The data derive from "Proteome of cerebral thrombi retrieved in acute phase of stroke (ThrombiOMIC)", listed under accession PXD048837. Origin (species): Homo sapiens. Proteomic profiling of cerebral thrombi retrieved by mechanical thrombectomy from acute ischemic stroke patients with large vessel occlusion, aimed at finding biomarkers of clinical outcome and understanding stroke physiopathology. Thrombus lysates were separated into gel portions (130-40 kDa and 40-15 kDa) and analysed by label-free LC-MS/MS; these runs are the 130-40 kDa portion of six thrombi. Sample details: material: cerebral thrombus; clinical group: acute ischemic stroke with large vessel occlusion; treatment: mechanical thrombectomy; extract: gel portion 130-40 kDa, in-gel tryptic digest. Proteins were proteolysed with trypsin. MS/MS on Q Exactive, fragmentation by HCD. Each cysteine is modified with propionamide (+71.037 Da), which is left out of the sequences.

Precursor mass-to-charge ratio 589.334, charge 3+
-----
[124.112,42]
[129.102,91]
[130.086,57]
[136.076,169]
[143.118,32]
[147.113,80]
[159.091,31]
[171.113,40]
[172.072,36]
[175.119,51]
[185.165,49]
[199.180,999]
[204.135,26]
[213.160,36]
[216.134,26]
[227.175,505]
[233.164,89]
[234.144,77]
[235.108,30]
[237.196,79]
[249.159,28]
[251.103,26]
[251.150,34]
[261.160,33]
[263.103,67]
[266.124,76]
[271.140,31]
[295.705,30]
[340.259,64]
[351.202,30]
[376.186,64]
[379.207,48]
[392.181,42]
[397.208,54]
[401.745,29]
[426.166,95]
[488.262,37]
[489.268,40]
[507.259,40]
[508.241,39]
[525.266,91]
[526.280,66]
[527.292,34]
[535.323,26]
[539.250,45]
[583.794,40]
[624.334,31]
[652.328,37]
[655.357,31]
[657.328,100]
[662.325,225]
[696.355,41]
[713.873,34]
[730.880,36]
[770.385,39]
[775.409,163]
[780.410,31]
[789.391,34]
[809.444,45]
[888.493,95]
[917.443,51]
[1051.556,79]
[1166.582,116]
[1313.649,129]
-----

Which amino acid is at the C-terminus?
K (lysine).

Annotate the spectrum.
y1 +K 147.113; y2 +S 234.144; y3 +Y 397.208; y4 +Q 525.266; y5 +H 662.325; y6 +L 775.409; y7 +L 888.493; y8 +Y 1051.556; y8(2+) 526.280; y9 +D 1166.582; y9(2+) 583.794; y10 +F 1313.649; y10(2+) 657.328; y11(2+) +I 713.873; b2 +LL 227.175; b3 +L 340.259; y1-18 129.102; y1-17 130.086; y2-18 216.134; y4-18 507.259; y4-17 508.241; a2 199.180; int. IF-28 233.164; int. FD-28 235.108; int. YS 251.103; int. LH 251.150; int. IF 261.160; int. FD 263.103; int. HQ 266.124; int. IFD 376.186; int. LHQ 379.207; int. DYL 392.181; int. FDY 426.166; int. LIFD 489.268; int. IFDY 539.250; imm(Y) 136.076

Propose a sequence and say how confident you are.
1) LLLIFDYLLHQYSK: 99%